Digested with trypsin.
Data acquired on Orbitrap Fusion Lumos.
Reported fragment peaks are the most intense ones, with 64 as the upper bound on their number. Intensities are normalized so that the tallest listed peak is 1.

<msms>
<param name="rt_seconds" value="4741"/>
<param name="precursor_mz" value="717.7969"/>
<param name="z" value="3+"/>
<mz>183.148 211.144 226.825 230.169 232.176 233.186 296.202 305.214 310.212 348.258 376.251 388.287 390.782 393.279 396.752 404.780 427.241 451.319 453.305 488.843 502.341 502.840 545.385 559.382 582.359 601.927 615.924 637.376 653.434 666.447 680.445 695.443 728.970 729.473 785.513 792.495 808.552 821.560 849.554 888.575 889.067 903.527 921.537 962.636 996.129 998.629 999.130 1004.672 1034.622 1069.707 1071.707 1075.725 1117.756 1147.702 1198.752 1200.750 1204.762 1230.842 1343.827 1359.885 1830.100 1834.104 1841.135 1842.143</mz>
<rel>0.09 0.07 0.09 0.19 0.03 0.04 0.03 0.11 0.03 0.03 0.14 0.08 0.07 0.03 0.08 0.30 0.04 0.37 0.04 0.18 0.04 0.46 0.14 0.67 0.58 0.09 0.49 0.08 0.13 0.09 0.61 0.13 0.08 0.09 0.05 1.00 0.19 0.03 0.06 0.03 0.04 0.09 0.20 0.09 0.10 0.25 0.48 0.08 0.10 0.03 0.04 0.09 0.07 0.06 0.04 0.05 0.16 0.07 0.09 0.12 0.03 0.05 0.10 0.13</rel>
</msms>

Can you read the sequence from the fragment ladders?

Precursor at m/z 717.7969 and 3+, hence neutral mass 2150.369 Da.

y-ion ladder, read starting at the C-terminus, from H2O plus a proton (19.018):
y1 451.319: +432.301 = K(+304.21)
y2 582.359: +131.040 = M
y3 695.443: +113.084 = L/I
y4 792.495: +97.052 = P
y5 921.537: +129.042 = E
y6 1034.622: +113.085 = L/I
y7 1147.702: +113.080 = L/I
y9 1343.827: +196.125 = possibly P + V
Gap from the last y ion to MH+: 807.55 = possibly A + K(+304.21), after taking off the terminal +304.21

b ladder, starting at 1.007 for a proton, read from the N-terminus:
b1 376.251: +375.244 = A with the terminal +304.21
b2 808.552: +432.301 = K(+304.21)
b4 1004.672: +196.120 = possibly P + V
b5 1117.756: +113.084 = L/I
b6 1230.842: +113.086 = L/I
b7 1359.885: +129.043 = E

These singly charged ions give only part of the sequence: (+304.21)-AK(+304.21)[gap 196.120]LLEPLMK(+304.21). L stands for leucine or isoleucine, which have the same mass.

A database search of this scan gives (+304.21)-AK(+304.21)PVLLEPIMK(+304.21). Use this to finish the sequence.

PV accounts for the 196.120 gap (calc. 196.121).
Calculated mass 2150.368 Da; observed 2150.369 Da.

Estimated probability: 99%
Peak annotations: 792.495 (y4+), 559.382 (b5++), 680.445 (b7++), 582.359 (y2+), 615.924 (b6++), 502.840 (b4++), 451.319 (y1+), 404.780 (b2++), 921.537 (y5+), 808.552 (b2+), 376.251 (b1+), 695.443 (y3+), 1359.885 (b7+), 305.214 (whole tag), 1034.622 (y6+), 1343.827 (y9+), 729.473 (b8++ M+1), 183.148 (internal PI-CO), 903.527 (y5-H2O+), 728.970 (b8++), 1004.672 (b4+), 396.752 (y4++), 1117.756 (b5+), 1230.842 (b6+), 211.144 (internal PI), 1147.702 (y7+), 785.513 (b9++), 453.305 (b3++), 888.575 (y10++), 348.258 (a1+), 310.212 (internal PVL)